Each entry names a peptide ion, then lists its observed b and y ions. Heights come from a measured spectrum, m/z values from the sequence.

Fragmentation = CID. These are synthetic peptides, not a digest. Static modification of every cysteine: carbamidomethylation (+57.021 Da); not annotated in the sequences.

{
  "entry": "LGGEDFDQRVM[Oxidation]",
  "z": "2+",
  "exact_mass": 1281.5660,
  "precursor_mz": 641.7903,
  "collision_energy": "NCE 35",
  "MZ": [228.134, 265.122, 357.177, 406.192, 421.223, 463.705, 472.204, 509.733, 528.227, 549.281, 556.737, 559.267, 585.248, 619.272, 664.308, 734.299, 811.377, 862.358, 926.404, 1018.459, 1055.446, 1112.468, 1117.527, 1169.489],
  "ab": [4, 19, 21, 1, 53, 5, 28, 11, 7, 100, 40, 28, 33, 24, 76, 44, 72, 16, 72, 38, 9, 7, 46, 9],
  "label": ["b3", "y2", "b4", "y6++", "y3", "y7++", "b5", "b9++", "y8++", "y4", "y9++", "b10++", "y10++", "b6", "y5", "b7", "y6", "b8", "y7", "b9", "y8", "y9", "b10", "y10"]
}

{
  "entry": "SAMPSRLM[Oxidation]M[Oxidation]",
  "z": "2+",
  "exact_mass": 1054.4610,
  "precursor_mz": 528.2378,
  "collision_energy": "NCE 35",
  "MZ": [166.053, 290.117, 313.089, 383.683, 426.173, 445.715, 449.203, 582.274, 630.303, 669.306, 743.387, 766.359, 890.422, 897.399],
  "ab": [2, 8, 4, 100, 3, 1, 69, 1, 3, 2, 5, 71, 7, 2],
  "label": ["y1", "b3", "y2", "y6++", "y3", "b8++", "y7++", "y4", "b6", "y5", "b7", "y6", "b8", "y7"]
}

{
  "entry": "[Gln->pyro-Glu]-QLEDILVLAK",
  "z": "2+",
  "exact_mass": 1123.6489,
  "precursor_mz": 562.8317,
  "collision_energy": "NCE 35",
  "MZ": [218.150, 225.123, 272.197, 331.234, 354.166, 386.252, 430.302, 450.774, 469.193, 507.316, 543.386, 582.277, 656.471, 695.361, 771.497, 794.429, 907.513, 978.551],
  "ab": [12, 4, 4, 43, 6, 3, 36, 36, 36, 8, 94, 100, 9, 31, 7, 40, 22, 23],
  "label": ["y2", "b2", "y5++", "y3", "b3", "y7++", "y4", "y8++", "b4", "y9++", "y5", "b5", "y6", "b6", "y7", "b7", "b8", "b9"]
}

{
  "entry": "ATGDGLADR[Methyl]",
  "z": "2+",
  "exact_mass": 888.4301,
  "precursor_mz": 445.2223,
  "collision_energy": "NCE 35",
  "MZ": [173.092, 189.135, 304.162, 345.140, 359.180, 375.199, 402.162, 409.704, 488.283, 515.246, 545.304, 586.283, 660.331, 701.310, 717.353],
  "ab": [28, 5, 11, 23, 6, 61, 4, 25, 9, 17, 37, 3, 11, 3, 100],
  "label": ["b2", "y1", "y2", "b4", "y7++", "y3", "b5", "y8++", "y4", "b6", "y5", "b7", "y6", "b8", "y7"]
}

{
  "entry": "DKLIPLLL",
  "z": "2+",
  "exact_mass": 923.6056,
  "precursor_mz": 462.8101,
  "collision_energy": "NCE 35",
  "MZ": [245.186, 357.213, 397.263, 455.323, 470.297, 568.407, 680.434, 681.491, 793.518],
  "ab": [2, 3, 12, 100, 78, 2, 5, 3, 12],
  "label": ["y2", "b3", "b7++", "y4", "b4", "y5", "b6", "y6", "b7"]
}

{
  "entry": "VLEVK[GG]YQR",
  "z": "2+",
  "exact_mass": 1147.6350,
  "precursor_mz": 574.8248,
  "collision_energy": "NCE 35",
  "MZ": [175.119, 213.160, 303.178, 342.202, 354.693, 404.227, 441.271, 466.241, 468.749, 525.291, 683.409, 708.379, 807.447, 846.472, 936.490, 974.531, 1049.574],
  "ab": [11, 37, 22, 44, 5, 14, 22, 78, 55, 52, 40, 95, 84, 18, 100, 28, 2],
  "label": ["y1", "b2", "y2", "b3", "y4++", "y5++", "b4", "y3", "y6++", "y7++", "b5", "y4", "y5", "b6", "y6", "b7", "y7"]
}